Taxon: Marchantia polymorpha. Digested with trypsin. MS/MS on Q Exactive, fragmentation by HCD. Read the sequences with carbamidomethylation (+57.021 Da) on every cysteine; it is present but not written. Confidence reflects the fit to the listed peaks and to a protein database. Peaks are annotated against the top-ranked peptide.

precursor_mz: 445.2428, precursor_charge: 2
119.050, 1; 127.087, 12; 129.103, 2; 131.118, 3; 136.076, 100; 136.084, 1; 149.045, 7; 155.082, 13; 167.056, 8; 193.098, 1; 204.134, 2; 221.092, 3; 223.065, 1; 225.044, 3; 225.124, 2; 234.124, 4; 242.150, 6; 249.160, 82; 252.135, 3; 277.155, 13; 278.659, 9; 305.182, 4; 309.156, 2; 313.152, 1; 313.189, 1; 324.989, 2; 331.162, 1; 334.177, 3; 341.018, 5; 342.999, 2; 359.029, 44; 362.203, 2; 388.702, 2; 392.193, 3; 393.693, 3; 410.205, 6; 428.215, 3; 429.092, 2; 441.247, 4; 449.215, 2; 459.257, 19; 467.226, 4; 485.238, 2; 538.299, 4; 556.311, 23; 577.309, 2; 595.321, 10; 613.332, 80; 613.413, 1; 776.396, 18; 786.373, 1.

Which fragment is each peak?
mz,ion
204.134,y2+
305.182,y3+
362.203,y4+
459.257,y5+
556.311,y6+
278.659,y6++
613.332,y7+
776.396,y8+
388.702,y8++
277.155,b2+
334.177,b3+
129.103,y1-H2O+
441.247,y5-H2O+
538.299,y6-H2O+
595.321,y7-H2O+
249.160,a2+
127.087,internal GP-CO
155.082,internal GP
193.098,internal YG-CO
221.092,internal YG
252.135,internal GPP
309.156,internal GPPG
313.152,internal PGTG
410.205,internal PPGTG
136.076,immonium Y

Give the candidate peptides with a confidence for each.
LYGPPGTGK (99%)